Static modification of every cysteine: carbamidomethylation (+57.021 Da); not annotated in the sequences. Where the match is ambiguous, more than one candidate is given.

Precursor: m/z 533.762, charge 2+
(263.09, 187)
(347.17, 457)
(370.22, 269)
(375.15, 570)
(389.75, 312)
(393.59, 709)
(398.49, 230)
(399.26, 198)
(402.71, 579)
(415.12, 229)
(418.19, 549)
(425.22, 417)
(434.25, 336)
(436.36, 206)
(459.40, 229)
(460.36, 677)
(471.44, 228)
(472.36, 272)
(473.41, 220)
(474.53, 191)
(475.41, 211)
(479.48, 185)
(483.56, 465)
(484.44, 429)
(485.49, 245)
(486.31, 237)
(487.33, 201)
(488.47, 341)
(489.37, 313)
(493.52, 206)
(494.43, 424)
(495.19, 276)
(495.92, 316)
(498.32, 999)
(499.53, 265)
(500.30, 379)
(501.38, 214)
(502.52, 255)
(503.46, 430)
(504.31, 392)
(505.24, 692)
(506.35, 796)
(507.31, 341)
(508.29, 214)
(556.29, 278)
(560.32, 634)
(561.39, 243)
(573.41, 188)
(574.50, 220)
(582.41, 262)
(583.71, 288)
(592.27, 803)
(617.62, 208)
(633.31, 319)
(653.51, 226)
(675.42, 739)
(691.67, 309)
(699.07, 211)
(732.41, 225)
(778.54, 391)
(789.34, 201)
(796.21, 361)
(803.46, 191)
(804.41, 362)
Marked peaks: 263.09 is b2+ | 375.15 is y3+ | 402.71 is y7++ | 460.36 is y8++ | 503.46 is y4+ | 560.32 is y5+ | 561.39 is y5+ iso1 | 675.42 is y6+ | 804.41 is y7+
Peptide: FDEDGKSIR
Est. probability: 99%
PTMs: none
Elemental formula: C45H71N13O17
Calculated mass: 1065.5091 Da
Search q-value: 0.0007
Protein: Increased sodium tolerance protein 2 (IST2, P38250)
Protein positions: 751-759
Species: Saccharomyces cerevisiae
Order taken from the database: S7-R9

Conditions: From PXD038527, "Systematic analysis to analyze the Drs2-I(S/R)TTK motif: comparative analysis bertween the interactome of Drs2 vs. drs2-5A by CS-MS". Taxonomy: Saccharomyces cerevisiae. Cryogenic lysis, DSSO crosslinking, GFP-Trap pull-down with stringent urea washes, on-bead reduction, alkylation and trypsin digestion, desalting; nanoLC C18 reversed-phase on LTQ-Orbitrap Velos Pro, positive mode, DDA top-20 CID. Recorded for this sample: material: cells; treatment: DSSO crosslinking 2.5 mM; extract: GFP-Trap pull-down. Digestion of the proteins employed trypsin. Acquisition details: instrument LTQ Orbitrap Velos, fragmentation CID. Fragment m/z values are accurate only to about 0.5.